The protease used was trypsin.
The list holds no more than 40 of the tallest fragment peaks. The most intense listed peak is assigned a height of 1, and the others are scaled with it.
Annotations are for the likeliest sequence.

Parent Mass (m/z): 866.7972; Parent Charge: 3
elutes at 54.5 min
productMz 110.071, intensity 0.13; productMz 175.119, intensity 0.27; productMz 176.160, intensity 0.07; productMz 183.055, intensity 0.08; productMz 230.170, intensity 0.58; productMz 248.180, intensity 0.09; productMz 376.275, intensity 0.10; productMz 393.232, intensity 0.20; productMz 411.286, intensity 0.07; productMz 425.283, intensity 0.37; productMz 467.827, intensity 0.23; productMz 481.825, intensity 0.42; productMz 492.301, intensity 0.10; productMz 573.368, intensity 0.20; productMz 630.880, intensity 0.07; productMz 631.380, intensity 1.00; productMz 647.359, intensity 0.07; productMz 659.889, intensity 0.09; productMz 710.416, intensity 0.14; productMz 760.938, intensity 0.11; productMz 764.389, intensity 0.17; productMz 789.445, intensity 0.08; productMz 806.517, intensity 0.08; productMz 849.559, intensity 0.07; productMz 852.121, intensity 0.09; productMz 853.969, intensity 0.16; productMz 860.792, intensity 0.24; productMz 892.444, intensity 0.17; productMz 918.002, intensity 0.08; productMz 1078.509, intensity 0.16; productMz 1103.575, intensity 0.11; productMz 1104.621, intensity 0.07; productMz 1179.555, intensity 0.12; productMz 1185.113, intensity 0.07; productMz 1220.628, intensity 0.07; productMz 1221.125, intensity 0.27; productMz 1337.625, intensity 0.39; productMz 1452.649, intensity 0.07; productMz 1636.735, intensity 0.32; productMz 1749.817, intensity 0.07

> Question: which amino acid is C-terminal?
R (arginine).

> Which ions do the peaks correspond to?
175.119 (y1); 764.389 (y8); 892.444 (y9); 1078.509 (y11); 1179.555 (y12); 1337.625 (y14); 1452.649 (y15); 1636.735 (y17); 1749.817 (y18); 1103.575 (y20^2); 393.232 (b1); 492.301 (b2); 849.559 (b3); 425.283 (b3^2); 481.825 (b4^2); 631.380 (b7^2); 659.889 (b8^2); 710.416 (b9^2); 760.938 (b10^2); 789.445 (b11^2); 853.969 (b12^2); 918.002 (b13^2); 860.792 (precursor-H2O^3); 230.170 (tag ion)

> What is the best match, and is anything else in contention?
(+229.16)-YVK(+229.16)LPSN(+0.98)GTTGEQGSSTGTVR
Match probability: 99%
Other candidates: nothing close

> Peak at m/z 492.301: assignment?
You are looking at b2 at m/z 492.301, which corresponds to the first 2 residues (YV), charge 1+.

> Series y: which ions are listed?
y1, y8, y9, y11, y12, y14, y15, y17, y18 and y20.

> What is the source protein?
Serine-repeat antigen protein 5 (SERA5, Q9TY95), residues 178 to 198.